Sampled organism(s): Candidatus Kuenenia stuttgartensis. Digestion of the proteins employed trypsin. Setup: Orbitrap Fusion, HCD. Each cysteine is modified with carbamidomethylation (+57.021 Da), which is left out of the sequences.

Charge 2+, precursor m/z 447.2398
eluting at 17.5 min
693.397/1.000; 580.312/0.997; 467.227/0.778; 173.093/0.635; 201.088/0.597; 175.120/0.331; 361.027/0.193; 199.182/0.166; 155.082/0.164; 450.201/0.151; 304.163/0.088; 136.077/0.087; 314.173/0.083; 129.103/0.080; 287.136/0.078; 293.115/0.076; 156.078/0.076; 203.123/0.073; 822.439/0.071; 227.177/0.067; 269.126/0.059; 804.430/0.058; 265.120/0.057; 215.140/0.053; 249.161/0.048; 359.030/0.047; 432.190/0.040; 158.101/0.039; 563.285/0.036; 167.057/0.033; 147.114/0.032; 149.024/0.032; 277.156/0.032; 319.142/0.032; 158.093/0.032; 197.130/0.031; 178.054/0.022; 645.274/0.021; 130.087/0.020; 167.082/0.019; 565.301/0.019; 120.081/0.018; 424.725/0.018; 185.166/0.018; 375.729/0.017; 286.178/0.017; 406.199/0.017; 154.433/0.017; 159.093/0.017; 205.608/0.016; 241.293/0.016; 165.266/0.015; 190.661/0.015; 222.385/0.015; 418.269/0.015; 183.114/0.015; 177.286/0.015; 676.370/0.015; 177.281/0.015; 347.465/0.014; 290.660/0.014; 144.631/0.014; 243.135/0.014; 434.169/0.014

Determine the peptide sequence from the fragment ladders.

At charge 2+, a precursor m/z of 447.2398 gives a neutral mass of 892.465 Da.

With water plus a proton (19.018) as the starting point, the y ladder from the C-terminus reads:
y1 175.120: +156.102 = R
y2 304.163: +129.043 = E
y3 467.227: +163.064 = Y
y4 580.312: +113.085 = L/I
y5 693.397: +113.085 = L/I
y6 822.439: +129.042 = E
Step from the final y ion to the whole peptide (MH+): 71.03 = A

b ladder as read from the N-terminus, with a proton (1.007) as the base:
b2 201.088: +200.081 = a gap consistent with A + E
b3 314.173: +113.085 = L/I

The matching peptide is AEIIYER; 892.465 Da is its calculated mass. These steps cannot tell L from I.

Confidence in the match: 99%
Annotation: imm. Y 136.077 | y1-NH3 158.093 | a2 173.093 | y1 175.120 | int(II-CO) 199.182 | b2 201.088 | int(EI-CO) 215.140 | int(II) 227.177 | int(EI) 243.135 | int(IY-CO) 249.161 | int(YE-CO) 265.120 | int(IY) 277.156 | a3 286.178 | y2-NH3 287.136 | y4²⁺ 290.660 | int(YE) 293.115 | y2 304.163 | b3 314.173 | int(IYE) 406.199 | y3-NH3 450.201 | y3 467.227 | y4-NH3 563.285 | y4 580.312 | y5-NH3 676.370 | y5 693.397 | y6-H2O 804.430 | y6 822.439